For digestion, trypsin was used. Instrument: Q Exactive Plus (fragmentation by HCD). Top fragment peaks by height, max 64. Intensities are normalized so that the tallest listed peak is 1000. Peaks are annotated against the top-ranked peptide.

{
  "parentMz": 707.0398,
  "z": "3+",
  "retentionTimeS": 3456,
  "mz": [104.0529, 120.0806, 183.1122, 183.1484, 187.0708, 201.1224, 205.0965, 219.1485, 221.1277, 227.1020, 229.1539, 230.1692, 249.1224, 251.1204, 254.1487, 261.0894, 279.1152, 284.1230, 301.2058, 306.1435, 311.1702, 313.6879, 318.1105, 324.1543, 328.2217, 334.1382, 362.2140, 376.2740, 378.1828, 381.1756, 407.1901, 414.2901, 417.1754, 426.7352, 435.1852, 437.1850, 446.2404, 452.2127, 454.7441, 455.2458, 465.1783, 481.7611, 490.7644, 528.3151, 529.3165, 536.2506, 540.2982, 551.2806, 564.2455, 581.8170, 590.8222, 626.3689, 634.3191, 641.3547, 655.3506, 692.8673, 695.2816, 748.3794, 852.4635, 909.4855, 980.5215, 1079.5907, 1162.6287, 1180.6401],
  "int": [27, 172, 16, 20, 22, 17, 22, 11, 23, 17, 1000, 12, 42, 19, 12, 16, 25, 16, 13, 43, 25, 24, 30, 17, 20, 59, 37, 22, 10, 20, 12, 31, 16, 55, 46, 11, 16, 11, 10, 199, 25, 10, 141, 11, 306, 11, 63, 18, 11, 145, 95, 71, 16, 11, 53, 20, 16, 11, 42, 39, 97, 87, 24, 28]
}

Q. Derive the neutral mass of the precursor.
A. In daltons, 2118.098, from (m/z − 1.00728) × 3.

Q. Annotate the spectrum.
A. 104.0529 = immonium M, 120.0806 = immonium F, 183.1122 = internal-VT-H2O, 187.0708 = internal-EG, 201.1224 = internal-VT, 205.0965 = internal-FG, 221.1277 = internal-TF-CO, 227.1020 = internal-PE, 229.1539 = y2, 230.1692 = cleaved tag, 249.1224 = internal-TF, 251.1204 = internal-MF-CO, 261.0894 = internal-EM, 279.1152 = internal-MF, 284.1230 = internal-PEG, 301.2058 = b1, 306.1435 = internal-TFG, 318.1105 = internal-GEM, 324.1543 = internal-PPE, 328.2217 = y3, 334.1382 = internal-FGE, 378.1828 = internal-MFV, 381.1756 = internal-PPEG, 414.2901 = b2, 435.1852 = internal-TFGE, 452.2127 = internal-PPEGA, 465.1783 = internal-FGEM, 529.3165 = b3, 551.2806 = internal-PPEGAV, 626.3689 = b4, 852.4635 = b6, 909.4855 = b7, 980.5215 = b8, 1079.5907 = b9, 1162.6287 = b10-H2O, 1180.6401 = b10

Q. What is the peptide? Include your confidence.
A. [TMT6plex]-AIDPPEGAVTFGEMFVPL (confident, 99%)

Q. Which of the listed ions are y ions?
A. y2 and y3.

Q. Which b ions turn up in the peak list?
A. b1, b2, b3, b4, b6, b7, b8, b9 and b10.